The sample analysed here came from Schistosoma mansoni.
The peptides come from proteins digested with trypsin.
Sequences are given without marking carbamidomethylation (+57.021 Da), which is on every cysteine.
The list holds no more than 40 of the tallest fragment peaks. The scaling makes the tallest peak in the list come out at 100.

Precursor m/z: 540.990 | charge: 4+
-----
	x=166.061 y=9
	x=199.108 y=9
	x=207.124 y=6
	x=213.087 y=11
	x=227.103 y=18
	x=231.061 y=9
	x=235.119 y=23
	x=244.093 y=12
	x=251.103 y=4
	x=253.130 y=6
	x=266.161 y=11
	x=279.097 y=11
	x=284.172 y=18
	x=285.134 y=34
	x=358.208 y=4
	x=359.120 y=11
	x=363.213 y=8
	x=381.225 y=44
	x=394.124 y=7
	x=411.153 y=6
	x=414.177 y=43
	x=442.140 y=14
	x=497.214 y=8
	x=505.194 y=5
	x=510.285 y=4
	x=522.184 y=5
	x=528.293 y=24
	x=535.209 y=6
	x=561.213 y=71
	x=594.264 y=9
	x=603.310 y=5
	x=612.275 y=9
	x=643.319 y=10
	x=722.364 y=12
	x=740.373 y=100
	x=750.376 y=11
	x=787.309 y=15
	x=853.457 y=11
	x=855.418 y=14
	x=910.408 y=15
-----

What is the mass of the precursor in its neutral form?
2159.931 Da, calculated as (m/z − 1.00728) × 4.

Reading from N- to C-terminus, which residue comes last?
That is lysine (K).

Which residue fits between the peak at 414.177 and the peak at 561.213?
With a residue mass of 147.035, methionine (M) with oxidation matches the gap of 147.036.

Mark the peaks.
740.37 is y6 | 561.21 is b4 | 381.23 is y3 | 414.18 is b3 | 285.13 is b2 | 528.29 is y4 | 235.12 is PH internal | 227.10 is PE internal | 284.17 is y2 | 787.31 is b6 | 244.09 is DQ internal | 722.36 is y6-H2O | 359.12 is DDQ internal | 853.46 is y7 | 279.10 is YD internal | 266.16 is y2-H2O | 213.09 is PD internal | 643.32 is y5 | 231.06 is DD internal | 199.11 is PE-CO internal | 594.26 is b5-CH4SO | 497.21 is b4-CH4SO | 363.21 is y3-H2O | 394.12 is YDD internal | 207.12 is PH-CO internal | 505.19 is PEYD internal | 522.18 is YDDQ internal | 251.10 is YD-CO internal | 510.29 is y4-H2O

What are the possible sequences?
FHEM[Oxidation]PEYDDQLPDFPHK [secure]

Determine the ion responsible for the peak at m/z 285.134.
Peak m/z 285.134 -> b2: the first 2 residues (FH), charge 1+.

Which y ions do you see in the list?
y2, y3, y4, y5, y6 and y7.

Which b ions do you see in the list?
b2, b3, b4 and b6.